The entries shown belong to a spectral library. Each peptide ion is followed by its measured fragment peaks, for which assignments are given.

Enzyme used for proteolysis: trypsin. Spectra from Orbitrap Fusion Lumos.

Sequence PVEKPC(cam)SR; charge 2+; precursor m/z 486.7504
101.07	5	?
110.07	15	?
129.10	35	?
130.09	5	?
147.11	11	?
167.09	8	?
169.13	46	a2+
175.12	20	y1+
197.13	18	b2+
209.10	5	?
226.12	5	?
240.13	16	internal-EK-H2O
244.13	4	?
244.17	9	?
258.14	6	internal-EK
262.14	4	?
272.17	4	?
304.16	4	?
317.22	4	?
324.13	6	?
324.17	5	y5++
326.17	6	b3+
434.20	5	?
438.22	7	y7++
464.20	4	?
502.21	6	y4-NH3+
519.23	72	y4+
600.29	7	?
615.32	7	?
647.33	36	y5+
678.31	5	?
693.31	4	?
729.37	4	?
745.44	7	?
758.36	9	y6-H2O+
763.36	4	?
776.37	100	y6+
827.34	5	?
875.43	29	y7+
972.47	94	?
ID confidence: 99%